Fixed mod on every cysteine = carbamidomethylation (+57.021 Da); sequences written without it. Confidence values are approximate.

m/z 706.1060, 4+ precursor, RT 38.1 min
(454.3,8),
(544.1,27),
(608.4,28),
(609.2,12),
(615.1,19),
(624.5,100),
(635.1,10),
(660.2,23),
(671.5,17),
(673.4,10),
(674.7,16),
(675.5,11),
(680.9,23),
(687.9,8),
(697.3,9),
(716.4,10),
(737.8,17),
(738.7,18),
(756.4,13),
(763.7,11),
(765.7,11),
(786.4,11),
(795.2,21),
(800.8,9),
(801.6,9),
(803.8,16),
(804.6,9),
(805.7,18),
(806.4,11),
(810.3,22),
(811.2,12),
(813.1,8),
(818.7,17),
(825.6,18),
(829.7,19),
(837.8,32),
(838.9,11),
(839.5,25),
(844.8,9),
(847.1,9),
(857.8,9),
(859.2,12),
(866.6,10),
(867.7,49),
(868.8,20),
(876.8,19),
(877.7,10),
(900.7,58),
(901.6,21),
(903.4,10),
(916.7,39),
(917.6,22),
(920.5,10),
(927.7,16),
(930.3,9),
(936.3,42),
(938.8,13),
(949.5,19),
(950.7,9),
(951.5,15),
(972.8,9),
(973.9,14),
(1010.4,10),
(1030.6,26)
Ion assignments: 737.8 y14 2+ | 936.3 y17 2+ | 673.4 b6 | 786.4 b7 | 949.5 b8 | 916.7 b16 2+ | 950.7 b8 isotope
Ranked matches:
1) TREGNDLYHEMIESGVINLKDATSK as its M+1 isotope, 90%
Mods: none | Measured neutral mass: 2820.395 Da (M+1 peak)

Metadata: The sample was prepared from Rattus norvegicus. Sample conditions: strain: Brown Norway; material: retina. enzyme=trypsin. Tandem mass spectra were obtained on LTQ Orbitrap Velos. MS2 resolution: low (0.5 m/z tolerance).